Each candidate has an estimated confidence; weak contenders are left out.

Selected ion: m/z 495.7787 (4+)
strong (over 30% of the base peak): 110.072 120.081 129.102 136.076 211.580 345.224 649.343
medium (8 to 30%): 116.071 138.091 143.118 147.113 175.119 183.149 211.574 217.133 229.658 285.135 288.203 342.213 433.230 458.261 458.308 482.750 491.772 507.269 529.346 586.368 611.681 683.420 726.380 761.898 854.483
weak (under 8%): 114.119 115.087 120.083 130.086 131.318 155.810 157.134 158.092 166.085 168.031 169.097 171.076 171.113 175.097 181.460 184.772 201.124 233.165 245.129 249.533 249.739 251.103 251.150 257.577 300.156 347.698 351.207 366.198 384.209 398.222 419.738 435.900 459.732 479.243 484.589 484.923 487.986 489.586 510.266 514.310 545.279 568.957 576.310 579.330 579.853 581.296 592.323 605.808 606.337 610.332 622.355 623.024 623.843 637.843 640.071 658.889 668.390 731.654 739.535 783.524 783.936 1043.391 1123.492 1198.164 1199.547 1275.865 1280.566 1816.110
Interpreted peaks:
110.072  H immonium
120.081  F immonium
143.118  AV-CO internal
158.092  y1-NH3
169.097  PA internal
171.113  AV internal
175.119  y1
217.133  a2
229.658  y4(2+)
245.129  b2
251.150  IH internal
288.203  y2
342.213  y7(2+)
345.224  y3
433.230  b13(3+)
458.308  y4
484.589  b15(3+)
484.923  b15(3+) iso1
507.269  b10(2+)
529.346  y5
579.330  y18(3+)
586.368  y6
592.323  b12(2+)
611.681  y19(3+)
649.343  b13(2+)
683.420  y7
726.380  b15(2+)
761.898  b16(2+)
854.483  y9
Peptide matches:
1. FPAVHGGPIHIGNPGAIGIR [high]
Formula: C91H142N28O22
Theoretical neutral mass: 1979.0853 Da
Bonds covered: 12 of 19
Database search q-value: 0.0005
From protein: Putative hydro-lyase YcsI (ycsI, P42966)
Residues: 177-196
Taxon: Bacillus subtilis
Precursor neutral mass: 1979.086 Da

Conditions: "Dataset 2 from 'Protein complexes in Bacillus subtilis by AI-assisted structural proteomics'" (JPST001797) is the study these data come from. Sample source (organism): Bacillus subtilis subsp. subtilis str. 168. Sample conditions: strain: 168; material: cell debris (insoluble fraction); treatment: in-cell crosslinking with DSSO; fraction: SCX 14. Proteins were cut into peptides with trypsin. Analysis was carried out on Q Exactive HF.